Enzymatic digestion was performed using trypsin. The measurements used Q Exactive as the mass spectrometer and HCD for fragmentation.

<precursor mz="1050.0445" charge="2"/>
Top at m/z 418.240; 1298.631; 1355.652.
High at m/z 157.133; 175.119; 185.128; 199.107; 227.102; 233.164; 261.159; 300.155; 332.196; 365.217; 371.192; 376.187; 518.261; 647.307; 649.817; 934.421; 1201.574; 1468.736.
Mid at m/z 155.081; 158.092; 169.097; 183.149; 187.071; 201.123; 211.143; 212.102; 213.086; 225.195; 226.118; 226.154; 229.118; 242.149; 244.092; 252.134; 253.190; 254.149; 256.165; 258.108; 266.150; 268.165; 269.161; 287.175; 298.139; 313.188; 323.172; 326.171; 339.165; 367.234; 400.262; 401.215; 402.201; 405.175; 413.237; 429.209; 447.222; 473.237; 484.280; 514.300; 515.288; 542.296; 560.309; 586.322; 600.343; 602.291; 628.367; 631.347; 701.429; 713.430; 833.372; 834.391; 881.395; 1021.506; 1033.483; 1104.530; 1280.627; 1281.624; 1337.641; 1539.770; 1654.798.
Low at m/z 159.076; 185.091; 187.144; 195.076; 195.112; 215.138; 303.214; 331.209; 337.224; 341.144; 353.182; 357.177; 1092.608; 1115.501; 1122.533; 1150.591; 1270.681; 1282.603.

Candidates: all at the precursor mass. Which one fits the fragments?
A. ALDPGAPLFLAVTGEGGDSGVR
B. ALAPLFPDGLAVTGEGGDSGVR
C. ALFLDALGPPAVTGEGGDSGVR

Answer: C
Per candidate, the matched b and y ions number 10 for A, 10 for B and 19 for C.

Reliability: firm, 99%
What each peak is: 155.08 -> int GP; 157.13 -> a2; 158.09 -> y1-NH3; 159.08 -> int TG; 169.10 -> int PA; 175.12 -> y1; 185.13 -> b2; 187.07 -> int DA; 195.11 -> int PP; 201.12 -> int VT; 229.12 -> int LD; 233.16 -> int LF-CO; 242.15 -> int ALG; 244.09 -> int GEG; 252.13 -> int GPP; 261.16 -> int LF; 266.15 -> int PPA; 268.17 -> int LGP; 300.16 -> int LDA; 323.17 -> int GPPA; 331.21 -> y3; 332.20 -> b3; 357.18 -> int DALG; 365.22 -> int LGPP; 376.19 -> int FLD; 401.22 -> y4-NH3; 413.24 -> int LDAL; 418.24 -> y4; 447.22 -> int FLDA; 542.30 -> b5-H2O; 560.31 -> b5; 631.35 -> b6; 647.31 -> y7; 649.82 -> y14^2; 833.37 -> y9; 934.42 -> y10; 1033.48 -> y11; 1104.53 -> y12; 1201.57 -> y13; 1280.63 -> y14-H2O; 1281.62 -> y14-H2O iso1; 1298.63 -> y14; 1337.64 -> y15-H2O; 1355.65 -> y15; 1468.74 -> y16; 1539.77 -> y17; 1654.80 -> y18